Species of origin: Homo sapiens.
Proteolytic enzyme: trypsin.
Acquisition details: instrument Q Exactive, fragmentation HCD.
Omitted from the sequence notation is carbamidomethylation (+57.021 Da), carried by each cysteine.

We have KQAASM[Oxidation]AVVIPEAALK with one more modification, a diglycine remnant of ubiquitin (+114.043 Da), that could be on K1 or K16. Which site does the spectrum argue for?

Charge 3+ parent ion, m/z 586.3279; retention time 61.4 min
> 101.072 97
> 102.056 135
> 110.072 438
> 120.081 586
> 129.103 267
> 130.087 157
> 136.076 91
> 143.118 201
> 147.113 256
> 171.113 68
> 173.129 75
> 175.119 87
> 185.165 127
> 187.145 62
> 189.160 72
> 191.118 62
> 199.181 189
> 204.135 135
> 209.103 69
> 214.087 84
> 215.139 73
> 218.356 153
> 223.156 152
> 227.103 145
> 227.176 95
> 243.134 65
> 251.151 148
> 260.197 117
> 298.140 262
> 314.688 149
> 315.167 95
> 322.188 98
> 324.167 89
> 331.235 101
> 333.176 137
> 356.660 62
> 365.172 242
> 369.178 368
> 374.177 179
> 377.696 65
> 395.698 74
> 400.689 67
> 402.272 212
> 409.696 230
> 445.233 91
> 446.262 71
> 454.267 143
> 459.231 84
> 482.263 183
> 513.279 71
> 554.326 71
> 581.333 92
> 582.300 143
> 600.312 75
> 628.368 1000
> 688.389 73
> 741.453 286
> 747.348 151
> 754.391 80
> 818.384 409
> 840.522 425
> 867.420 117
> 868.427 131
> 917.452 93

Placement on K1 fits y6 at 628.368, b7 at 818.384 and y8 at 840.522; placement on K16 does not. The position is K1, as in K[GG]QAASM[Oxidation]AVVIPEAALK.

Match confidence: 0.99
Peak assignments:
immonium Q 101.072
immonium E 102.056
y1-H2O 129.103
y1-NH3 130.087
internal-AV-CO 143.118
y1 147.113
internal-AV 171.113
internal-PE 227.103
y2 260.197
internal-PEA 298.140
y6 2+ 314.688
y3 331.235
b6-H2O 2+ 365.172
internal-PEAA 369.178
b6 2+ 374.177
b7-H2O 2+ 400.689
y4 402.272
b7 2+ 409.696
b8 2+ 459.231
internal-PEAAL 482.263
b4 513.279
b5-H2O 582.300
b5 600.312
y6 628.368
y7 741.453
b6 747.348
b7-CH4SO 754.391
b7 818.384
y8 840.522
b8 917.452